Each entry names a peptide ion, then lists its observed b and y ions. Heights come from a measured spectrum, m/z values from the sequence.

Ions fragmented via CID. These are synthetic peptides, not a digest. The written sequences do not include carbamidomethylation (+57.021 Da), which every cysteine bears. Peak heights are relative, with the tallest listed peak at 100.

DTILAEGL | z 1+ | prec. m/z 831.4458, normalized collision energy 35
peak 330.166 I=6 b3
peak 389.203 I=9 y4
peak 443.250 I=20 b4
peak 502.287 I=15 y5
peak 514.287 I=36 b5
peak 615.371 I=15 y6
peak 643.330 I=100 b6
peak 700.351 I=58 b7
peak 716.419 I=2 y7

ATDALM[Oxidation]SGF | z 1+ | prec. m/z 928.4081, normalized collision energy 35
peak 288.119 I=2 b3
peak 359.156 I=5 b4
peak 457.175 I=74 y4
peak 472.240 I=21 b5
peak 570.259 I=29 y5
peak 619.276 I=100 b6
peak 641.296 I=13 y6
peak 706.308 I=69 b7
peak 756.323 I=22 y7
peak 763.329 I=86 b8
peak 857.371 I=2 y8

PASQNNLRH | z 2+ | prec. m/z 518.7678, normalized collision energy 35
peak 156.077 I=20 y1
peak 169.097 I=8 b2
peak 256.129 I=7 b3
peak 312.178 I=21 y2
peak 327.178 I=1 y5²⁺
peak 384.188 I=6 b4
peak 391.207 I=2 y6²⁺
peak 425.262 I=31 y3
peak 434.723 I=100 y7²⁺
peak 441.233 I=37 b8²⁺
peak 470.241 I=51 y8²⁺
peak 498.231 I=5 b5
peak 539.305 I=12 y4
peak 612.274 I=2 b6
peak 653.348 I=30 y5
peak 725.358 I=4 b7
peak 781.406 I=15 y6
peak 868.438 I=32 y7
peak 881.459 I=68 b8
peak 939.476 I=7 y8

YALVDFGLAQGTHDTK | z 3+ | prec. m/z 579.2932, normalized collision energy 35
peak 235.108 I=10 b2
peak 248.160 I=1 y2
peak 348.192 I=3 b3
peak 447.260 I=1 b4
peak 514.262 I=1 y10²⁺
peak 562.287 I=1 b5
peak 587.796 I=3 y11²⁺
peak 645.310 I=19 y12²⁺
peak 694.844 I=31 y13²⁺
peak 744.859 I=4 b14²⁺
peak 751.386 I=100 y14²⁺
peak 786.904 I=14 y15²⁺

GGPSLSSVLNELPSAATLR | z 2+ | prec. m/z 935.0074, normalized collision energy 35
peak 389.251 I=4 y3
peak 412.219 I=2 b5
peak 460.288 I=5 y4
peak 499.251 I=1 b6
peak 531.325 I=1 y5
peak 618.357 I=3 y6
peak 685.352 I=4 b8
peak 715.410 I=100 y7
peak 798.436 I=6 b9
peak 828.494 I=28 y8
peak 829.460 I=11 y16²⁺
peak 877.986 I=5 y17²⁺
peak 912.479 I=3 b10
peak 957.536 I=12 y9
peak 1041.521 I=9 b11
peak 1071.579 I=28 y10
peak 1154.605 I=29 b12
peak 1184.663 I=34 y11
peak 1283.732 I=6 y12
peak 1370.764 I=7 y13
peak 1409.727 I=3 b15
peak 1457.796 I=10 y14
peak 1480.764 I=3 b16
peak 1694.896 I=2 b18

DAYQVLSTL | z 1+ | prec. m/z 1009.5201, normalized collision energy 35
peak 350.135 I=3 b3
peak 478.193 I=6 b4
peak 532.334 I=9 y5
peak 577.262 I=42 b5
peak 660.393 I=6 y6
peak 690.346 I=100 b6
peak 777.378 I=65 b7
peak 823.456 I=4 y7
peak 878.425 I=99 b8

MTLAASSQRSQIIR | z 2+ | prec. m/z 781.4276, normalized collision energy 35
peak 233.095 I=3 b2
peak 288.203 I=5 y2
peak 346.180 I=6 b3
peak 401.287 I=7 y3
peak 417.217 I=7 b4
peak 450.772 I=2 y7²⁺
peak 488.254 I=4 b5
peak 494.288 I=4 y8²⁺
peak 517.258 I=1 b10²⁺
peak 529.346 I=10 y4
peak 537.804 I=7 y9²⁺
peak 573.323 I=7 y10²⁺
peak 575.286 I=3 b6
peak 581.288 I=5 b11²⁺
peak 608.841 I=5 y11²⁺
peak 616.378 I=38 y5
peak 637.830 I=3 b12²⁺
peak 662.318 I=2 b7
peak 665.383 I=13 y12²⁺
peak 694.372 I=3 b13²⁺
peak 715.907 I=7 y13²⁺
peak 772.479 I=100 y6
peak 790.376 I=1 b8
peak 900.537 I=5 y7
peak 946.477 I=19 b9
peak 987.569 I=3 y8
peak 1033.510 I=12 b10
peak 1074.601 I=4 y9
peak 1145.639 I=3 y10
peak 1161.568 I=14 b11
peak 1216.676 I=2 y11
peak 1274.652 I=22 b12
peak 1329.760 I=1 y12
peak 1387.736 I=56 b13

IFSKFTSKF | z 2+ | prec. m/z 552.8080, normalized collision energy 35
peak 166.086 I=4 y1
peak 261.160 I=31 b2
peak 294.181 I=6 y2
peak 348.192 I=7 b3
peak 379.216 I=2 y6²⁺
peak 381.213 I=7 y3
peak 422.732 I=27 y7²⁺
peak 470.269 I=24 b8²⁺
peak 476.287 I=4 b4
peak 482.261 I=10 y4
peak 496.266 I=60 y8²⁺
peak 623.355 I=6 b5
peak 629.329 I=27 y5
peak 724.403 I=8 b6
peak 757.424 I=12 y6
peak 811.435 I=13 b7
peak 844.456 I=100 y7
peak 939.530 I=13 b8
peak 991.525 I=13 y8

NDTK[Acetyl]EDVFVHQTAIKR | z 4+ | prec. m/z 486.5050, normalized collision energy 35
peak 175.119 I=3 y1
peak 230.077 I=15 b2
peak 244.171 I=2 y4²⁺
peak 285.172 I=5 y7³⁺
peak 294.695 I=1 y5²⁺
peak 303.214 I=2 y2
peak 315.640 I=1 b5²⁺
peak 318.194 I=3 y8³⁺
peak 331.125 I=3 b3
peak 358.724 I=4 y6²⁺
peak 367.217 I=16 y9³⁺
peak 373.154 I=3 b6²⁺
peak 400.240 I=65 y10³⁺
peak 409.860 I=3 b10³⁺
peak 416.298 I=3 y3
peak 422.688 I=5 b7²⁺
peak 427.254 I=22 y7²⁺
peak 438.582 I=14 y11³⁺
peak 452.546 I=5 b11³⁺
peak 476.788 I=34 y8²⁺
peak 481.597 I=5 y12³⁺
peak 501.230 I=2 b4
peak 509.907 I=2 b13³⁺
peak 538.298 I=57 y13³⁺
peak 545.756 I=1 b9²⁺
peak 547.602 I=2 b14³⁺
peak 550.322 I=43 y9²⁺
peak 571.981 I=100 y14³⁺
peak 588.383 I=5 y5
peak 590.300 I=4 b15³⁺
peak 599.856 I=12 y10²⁺
peak 610.323 I=27 y15³⁺
peak 614.286 I=72 b10²⁺
peak 630.273 I=6 b5
peak 657.370 I=14 y11²⁺
peak 678.315 I=1 b11²⁺
peak 716.441 I=3 y6
peak 721.891 I=14 y12²⁺
peak 728.839 I=3 b12²⁺
peak 745.300 I=15 b6
peak 806.944 I=2 y13²⁺
peak 844.368 I=4 b7
peak 991.437 I=1 b8

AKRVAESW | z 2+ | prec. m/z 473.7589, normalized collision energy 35
peak 200.139 I=3 b2
peak 205.097 I=55 y1
peak 292.129 I=65 y2
peak 328.198 I=6 b6²⁺
peak 356.240 I=15 b3
peak 371.714 I=38 b7²⁺
peak 421.172 I=8 y3
peak 438.240 I=13 y7²⁺
peak 455.309 I=22 b4
peak 492.209 I=2 y4
peak 526.346 I=30 b5
peak 591.277 I=5 y5
peak 655.389 I=100 b6
peak 742.421 I=50 b7
peak 747.378 I=21 y6

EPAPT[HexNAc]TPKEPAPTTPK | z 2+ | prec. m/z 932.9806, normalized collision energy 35
peak 298.140 I=1 b3
peak 345.213 I=2 y3
peak 446.261 I=1 y4
peak 533.301 I=1 y10²⁺
peak 543.314 I=27 y5
peak 583.824 I=4 y11²⁺
peak 699.320 I=1 b5
peak 710.354 I=4 b12²⁺
peak 711.404 I=51 y7
peak 735.888 I=2 y12²⁺
peak 760.878 I=2 b13²⁺
peak 784.414 I=100 y13²⁺
peak 800.367 I=33 b6
peak 811.401 I=4 b14²⁺
peak 819.933 I=21 y14²⁺
peak 840.446 I=11 y8
peak 859.928 I=2 b15²⁺
peak 868.459 I=95 y15²⁺
peak 897.420 I=4 b7
peak 968.541 I=1 y9
peak 1025.515 I=1 b8
peak 1065.594 I=56 y10
peak 1154.558 I=8 b9
peak 1166.642 I=14 y11
peak 1322.647 I=4 b11
peak 1419.700 I=13 b12
peak 1470.769 I=1 y12
peak 1567.821 I=7 y13
peak 1621.796 I=3 b14